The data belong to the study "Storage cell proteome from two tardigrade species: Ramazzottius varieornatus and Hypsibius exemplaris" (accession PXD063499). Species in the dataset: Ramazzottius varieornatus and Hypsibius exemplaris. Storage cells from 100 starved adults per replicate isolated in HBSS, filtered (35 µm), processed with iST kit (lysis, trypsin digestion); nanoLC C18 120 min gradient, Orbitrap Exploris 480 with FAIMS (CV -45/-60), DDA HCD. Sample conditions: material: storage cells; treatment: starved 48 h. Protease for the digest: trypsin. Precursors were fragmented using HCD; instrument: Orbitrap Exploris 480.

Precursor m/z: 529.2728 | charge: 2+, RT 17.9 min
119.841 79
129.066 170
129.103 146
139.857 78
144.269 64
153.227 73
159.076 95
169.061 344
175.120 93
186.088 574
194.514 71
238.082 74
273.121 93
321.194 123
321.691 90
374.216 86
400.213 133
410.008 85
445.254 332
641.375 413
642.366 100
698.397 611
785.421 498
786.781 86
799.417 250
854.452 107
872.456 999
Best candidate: GQSSGPVAQAR
Probability: 99%
Close rivals: -
Chemical formula: C42H72N16O16
Calculated mass: 1056.5312 Da
Precursor error: -0.2 ppm
Bonds covered: 7 of 10
Protein match: ZP domain-containing protein (RvY_03983-1, A0A1D1UZA1)
Residues the ladder does not order: G1-Q2, P6-V7, Q9-A10
Assigned peaks:
y9+	872.456
y7+	698.397
b2+	186.088
y8+	785.421
y6+	641.375
b2-NH3+	169.061
y4+	445.254
y6++	321.194
y9-H2O+	854.452
b3+	273.121
y1+	175.120
y3+	374.216